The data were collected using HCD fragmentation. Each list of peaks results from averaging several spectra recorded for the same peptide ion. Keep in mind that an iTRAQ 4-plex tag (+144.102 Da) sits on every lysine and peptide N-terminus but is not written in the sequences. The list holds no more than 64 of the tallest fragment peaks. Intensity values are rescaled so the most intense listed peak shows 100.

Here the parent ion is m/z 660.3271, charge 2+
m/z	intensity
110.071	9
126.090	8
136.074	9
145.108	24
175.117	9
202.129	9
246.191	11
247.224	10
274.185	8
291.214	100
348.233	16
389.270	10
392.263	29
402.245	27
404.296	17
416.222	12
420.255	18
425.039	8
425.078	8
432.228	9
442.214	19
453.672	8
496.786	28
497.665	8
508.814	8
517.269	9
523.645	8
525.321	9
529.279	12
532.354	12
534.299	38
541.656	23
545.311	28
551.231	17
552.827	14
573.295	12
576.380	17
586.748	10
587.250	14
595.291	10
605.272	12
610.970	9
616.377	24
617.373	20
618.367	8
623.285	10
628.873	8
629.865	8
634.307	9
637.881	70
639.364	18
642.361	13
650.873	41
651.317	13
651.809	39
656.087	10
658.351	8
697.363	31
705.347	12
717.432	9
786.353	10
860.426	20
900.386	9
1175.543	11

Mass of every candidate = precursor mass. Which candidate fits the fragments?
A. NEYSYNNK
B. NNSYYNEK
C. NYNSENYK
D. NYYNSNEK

It is B, NNSYYNEK.

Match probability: 99%
Assigned peaks: immonium Y at 136.074 | cleaved tag at 145.108 | y1-NH3+ at 274.185 | y1+ at 291.214 | y2-H2O+ at 402.245 | y2+ at 420.255 | a3+ at 432.228 | b3-H2O+ at 442.214 | y3-NH3+ at 517.269 | y3+ at 534.299 | a4+ at 595.291 | b4+ at 623.285 | precursor-H2O++ at 651.317 | precursor-NH3++ at 651.809 | y4+ at 697.363 | b5+ at 786.353 | y5+ at 860.426